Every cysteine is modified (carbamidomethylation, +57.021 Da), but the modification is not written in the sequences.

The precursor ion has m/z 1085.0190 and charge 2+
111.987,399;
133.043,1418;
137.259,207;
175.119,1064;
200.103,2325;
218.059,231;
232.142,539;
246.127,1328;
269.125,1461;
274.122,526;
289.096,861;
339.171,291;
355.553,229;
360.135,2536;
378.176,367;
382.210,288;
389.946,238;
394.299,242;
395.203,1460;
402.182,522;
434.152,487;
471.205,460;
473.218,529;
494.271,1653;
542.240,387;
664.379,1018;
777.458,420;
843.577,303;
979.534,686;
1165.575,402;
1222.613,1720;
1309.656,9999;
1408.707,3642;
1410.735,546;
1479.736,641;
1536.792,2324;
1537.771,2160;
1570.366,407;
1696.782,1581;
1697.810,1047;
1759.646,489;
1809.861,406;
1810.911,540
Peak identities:
y(1) +R	175.119
y(2) +G	232.142
y(3) +Y	395.203
y(4) +V	494.271
y(6) +GI	664.379
y(7) +L	777.458
y(9) +MA	979.534
y(12) +GGE	1222.613
y(13) +S	1309.656
y(14) +V	1408.707
y(15) +A	1479.736
y(16) +G	1536.792
y(17) +C	1696.782
b(2) +AQ	200.103
b(3) +C	360.135
b(4) +L	473.218
y(3)-NH3	378.176
internal-CG	218.059
internal-CL-CO	246.127
internal-CL	274.122
internal-QC	289.096
internal-QCL	402.182
internal-CLC	434.152
Imm-C(cam)	133.043
Proposed sequence: AQCLCGAVSGGEMALGIVYGR [firm, 99%]
Modifications: only the fixed ones | Mass error: +2.7 ppm | Explained intensity: 78% | Cleavages seen: 15 of 20 | Protein: C_GCAxxG_C_C family protein (TPE_0928, S6A892) | Location: 60-80

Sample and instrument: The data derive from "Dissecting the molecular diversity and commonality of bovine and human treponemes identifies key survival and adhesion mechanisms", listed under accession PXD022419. Protease for the digest: trypsin. Acquisition was done on Q Exactive.